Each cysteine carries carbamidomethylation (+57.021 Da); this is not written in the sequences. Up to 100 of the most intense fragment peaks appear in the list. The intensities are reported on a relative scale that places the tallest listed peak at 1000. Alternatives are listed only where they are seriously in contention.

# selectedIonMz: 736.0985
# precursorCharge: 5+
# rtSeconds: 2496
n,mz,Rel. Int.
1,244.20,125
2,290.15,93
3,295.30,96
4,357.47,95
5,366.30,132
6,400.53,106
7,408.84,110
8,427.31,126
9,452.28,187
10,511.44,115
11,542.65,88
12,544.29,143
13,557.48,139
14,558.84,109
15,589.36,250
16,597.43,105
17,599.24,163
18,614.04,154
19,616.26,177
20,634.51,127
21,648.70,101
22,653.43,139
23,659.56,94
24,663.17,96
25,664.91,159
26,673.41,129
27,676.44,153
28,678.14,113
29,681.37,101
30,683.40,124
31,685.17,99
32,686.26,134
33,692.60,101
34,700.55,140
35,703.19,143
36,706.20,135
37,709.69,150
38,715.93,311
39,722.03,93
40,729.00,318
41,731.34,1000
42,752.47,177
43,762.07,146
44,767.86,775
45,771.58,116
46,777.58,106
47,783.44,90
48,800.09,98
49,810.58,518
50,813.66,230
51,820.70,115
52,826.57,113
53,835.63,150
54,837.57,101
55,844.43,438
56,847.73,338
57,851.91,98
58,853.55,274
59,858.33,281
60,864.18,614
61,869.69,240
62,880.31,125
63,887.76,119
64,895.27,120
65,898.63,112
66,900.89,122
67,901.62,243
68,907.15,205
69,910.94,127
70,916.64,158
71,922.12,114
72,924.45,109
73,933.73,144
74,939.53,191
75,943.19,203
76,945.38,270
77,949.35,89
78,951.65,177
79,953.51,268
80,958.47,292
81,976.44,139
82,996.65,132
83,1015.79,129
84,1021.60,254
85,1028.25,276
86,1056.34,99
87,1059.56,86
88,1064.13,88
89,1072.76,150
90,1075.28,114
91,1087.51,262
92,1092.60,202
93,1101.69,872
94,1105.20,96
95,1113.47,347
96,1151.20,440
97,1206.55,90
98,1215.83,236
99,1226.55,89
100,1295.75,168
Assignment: GRNCQDINECEVGNECRDDEICSNYHGGYR (99%)
Monoisotopic mass: 3675.4580 Da
Explained intensity: 40%
Bonds covered: 16 of 29
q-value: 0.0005
Observed mass: 3675.456 Da
Residues whose order the peaks leave open: G1-Q5, N14-E15, C16-E20, S23-N24, G27-R30
Fragment ions:
mz,ion
452.28,y4
589.36,y5
752.47,y6
953.51,y8
1113.47,y9
1226.55,y10
951.65,y15^2
715.93,y17^3
1101.69,y18^2
1151.20,y19^2
767.86,y19^3
1215.83,y20^2
1295.75,y21^2
864.18,y21^3
616.26,b5
731.34,b6
366.30,b6^2
844.43,b7
958.47,b8
1087.51,b9
544.29,b9^2
599.24,b5-NH3
1059.56,a9

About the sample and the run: Organism(s): Pogona vitticeps. The study profiles transcriptome and proteome changes across the hibernation season in a reptile, the central bearded dragon. Brain, heart and skeletal muscle were taken from three male animals per time point; proteomics compared late hibernation with 2 months post-arousal using label-free quantification. The proteins had been digested by trypsin. MS instrument: Orbitrap Fusion Lumos. Fragment tolerance: 0.5 m/z.